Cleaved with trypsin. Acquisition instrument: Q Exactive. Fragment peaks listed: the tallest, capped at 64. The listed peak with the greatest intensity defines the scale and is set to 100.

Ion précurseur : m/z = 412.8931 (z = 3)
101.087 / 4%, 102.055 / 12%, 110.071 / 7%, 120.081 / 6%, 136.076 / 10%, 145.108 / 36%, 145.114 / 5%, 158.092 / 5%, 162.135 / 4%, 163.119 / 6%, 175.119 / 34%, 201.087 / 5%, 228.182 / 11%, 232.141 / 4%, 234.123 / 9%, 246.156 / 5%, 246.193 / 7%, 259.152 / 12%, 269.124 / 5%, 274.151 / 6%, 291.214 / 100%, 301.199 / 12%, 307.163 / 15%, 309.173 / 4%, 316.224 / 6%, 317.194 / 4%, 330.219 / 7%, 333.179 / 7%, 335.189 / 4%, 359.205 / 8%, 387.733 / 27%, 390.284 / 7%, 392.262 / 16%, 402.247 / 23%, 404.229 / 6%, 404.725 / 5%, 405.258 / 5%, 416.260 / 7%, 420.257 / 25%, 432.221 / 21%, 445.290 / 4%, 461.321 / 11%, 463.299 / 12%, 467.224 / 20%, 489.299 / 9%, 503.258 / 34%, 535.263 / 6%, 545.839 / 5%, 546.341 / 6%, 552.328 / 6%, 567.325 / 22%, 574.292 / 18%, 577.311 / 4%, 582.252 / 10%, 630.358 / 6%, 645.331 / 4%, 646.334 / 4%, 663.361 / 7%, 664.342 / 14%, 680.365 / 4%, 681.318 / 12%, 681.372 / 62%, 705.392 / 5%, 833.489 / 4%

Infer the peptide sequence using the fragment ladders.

The precursor is at m/z 412.8931, its charge is 3+, and its neutral mass is 1235.657 Da.

From the C-terminus, the y series, with water plus one proton (19.018) as its origin:
y1 291.214: +272.196 = K(+144.10)
y2 392.262: +101.048 = T
y3 463.299: +71.037 = A
From the final y ion to the whole peptide (MH+): 773.37 = a stretch that the mass alone does not identify

b ladder as read from the N-terminus, with a proton (1.007) as the base:
b1 232.141: +231.134 = S with the terminal +144.10
b3 432.221: +200.080 = a mass that would fit A + E
b4 503.258: +71.037 = A
b5 574.292: +71.034 = A
b6 645.331: +71.039 = A

b 645.331 plus y 463.299 differs from the neutral mass plus two protons by 129.04 = E

Combined: [+144.1021]-S[200.080]AAAEATK[+144.1021]. These steps give only the mass of each gap.

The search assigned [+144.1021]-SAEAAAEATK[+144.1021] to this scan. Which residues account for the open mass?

- AE: calculated 200.080, observed 200.080
Its calculated mass is 1235.660 Da, and the precursor gives 1235.657.

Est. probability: 99%
Ions assigned: 291.214 is y1; 392.262 is y2; 463.299 is y3; 232.141 is b1; 432.221 is b3; 503.258 is b4; 574.292 is b5; 645.331 is b6; 445.290 is y3-H2O; 404.229 is a3; 102.055 is E immonium; 145.108 is cleaved tag